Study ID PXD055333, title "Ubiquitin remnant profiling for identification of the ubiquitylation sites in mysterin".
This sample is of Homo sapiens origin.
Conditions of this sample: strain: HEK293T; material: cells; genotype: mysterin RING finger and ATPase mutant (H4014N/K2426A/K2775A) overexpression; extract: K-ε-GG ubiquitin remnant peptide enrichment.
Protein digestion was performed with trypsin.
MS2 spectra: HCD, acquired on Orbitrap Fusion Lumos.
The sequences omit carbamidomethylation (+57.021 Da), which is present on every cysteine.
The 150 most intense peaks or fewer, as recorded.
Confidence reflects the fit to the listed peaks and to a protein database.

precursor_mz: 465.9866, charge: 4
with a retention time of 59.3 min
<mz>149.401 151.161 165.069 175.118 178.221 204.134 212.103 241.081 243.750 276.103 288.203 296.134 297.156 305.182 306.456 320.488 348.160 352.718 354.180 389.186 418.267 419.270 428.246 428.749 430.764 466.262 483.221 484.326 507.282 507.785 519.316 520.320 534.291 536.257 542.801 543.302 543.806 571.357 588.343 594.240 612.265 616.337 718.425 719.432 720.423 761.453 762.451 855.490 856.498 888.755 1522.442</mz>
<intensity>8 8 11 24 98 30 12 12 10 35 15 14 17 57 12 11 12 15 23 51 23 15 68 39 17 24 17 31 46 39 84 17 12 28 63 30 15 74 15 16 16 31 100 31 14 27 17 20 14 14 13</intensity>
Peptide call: EK[GG]EEFASAHFSPVLR [almost certain]
Modifications: a diglycine remnant of ubiquitin on K2
Molecular formula: C83H125N23O26
Theoretical neutral mass: 1859.9166 Da
Bond coverage: 9 of 14
Protein match: Telomere length regulation protein TEL2 homolog (TELO2, Q9Y4R8)
Protein positions: 50-64
Observed mass: 1859.917 Da
Order not fixed by the main ion series: E1-E4, S7-A8, P12-V13
What each peak is:
| m/z | ion |
|---|---|
| 718.425 | y6 |
| 571.357 | y5 |
| 428.246 | y7++ |
| 542.801 | y10++ |
| 507.282 | y9++ |
| 428.749 | y7++ 13C |
| 507.785 | y9++ 13C |
| 719.432 | y6 13C |
| 616.337 | y11++ |
| 484.326 | y4 |
| 543.302 | y10++ 13C |
| 175.118 | y1 |
| 354.180 | b2-H2O |
| 855.490 | y7 |
| 483.221 | b3-H2O |
| 612.265 | b4-H2O |
| 288.203 | y2 |
| 543.806 | y10++ 13C2 |
| 856.498 | y7 13C |
| 296.134 | int(SAH) |
| 534.291 | y10-NH3++ |